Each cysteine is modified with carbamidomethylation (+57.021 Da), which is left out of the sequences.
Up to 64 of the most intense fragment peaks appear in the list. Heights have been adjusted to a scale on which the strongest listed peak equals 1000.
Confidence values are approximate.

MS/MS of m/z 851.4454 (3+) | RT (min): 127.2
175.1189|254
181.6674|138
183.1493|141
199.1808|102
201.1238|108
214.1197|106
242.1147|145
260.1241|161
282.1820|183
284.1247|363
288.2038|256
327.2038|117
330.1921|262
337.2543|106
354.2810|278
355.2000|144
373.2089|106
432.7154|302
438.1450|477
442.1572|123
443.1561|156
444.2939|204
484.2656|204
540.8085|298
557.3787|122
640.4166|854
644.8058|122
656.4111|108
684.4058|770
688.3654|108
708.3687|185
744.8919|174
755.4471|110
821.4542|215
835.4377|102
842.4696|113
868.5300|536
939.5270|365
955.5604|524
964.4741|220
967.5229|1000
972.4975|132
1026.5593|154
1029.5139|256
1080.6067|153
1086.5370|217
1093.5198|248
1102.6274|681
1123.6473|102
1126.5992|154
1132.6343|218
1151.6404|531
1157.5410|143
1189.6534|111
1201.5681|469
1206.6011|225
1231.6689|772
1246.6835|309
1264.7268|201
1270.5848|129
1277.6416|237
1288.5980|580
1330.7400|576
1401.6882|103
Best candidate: RVEVSLPADLALSN[Deamidated]GGGCDPVGVIR - 0.99
Precursor mass error: +3.1 ppm | Bonds covered: 14 of 24 | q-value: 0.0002 | Protein: Biotin-dependent acyl-coenzyme A carboxylase alpha3 subunit (accA3, P96890) | Location: 489-513 | Neutral mass: 2551.314 Da | Order not fixed by the main ion series: R1-L6, P7-D9, G17-C18, P20-V21, G22-V23
What each peak is:
y1	175.1189
int. SL	201.1238
int. LPA	282.1820
int. PAD	284.1247
y2	288.2038
y4	444.2939
b9 2+	484.2656
b10 2+	540.8085
y6	640.4166
y13 2+	644.8058
a6	656.4111
b6	684.4058
y7	755.4471
a9	939.5270
b9	967.5229
y9	972.4975
y10	1029.5139
b10	1080.6067
y11	1086.5370
a11	1123.6473
b11	1151.6404
y12	1201.5681
b12	1264.7268
y13-H2O	1270.5848
y13	1288.5980
y14	1401.6882

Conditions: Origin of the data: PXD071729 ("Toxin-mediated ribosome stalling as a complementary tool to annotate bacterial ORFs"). Species of origin: Mycobacterium tuberculosis H37Rv. Protease for the digest: trypsin. MS used: Orbitrap Eclipse.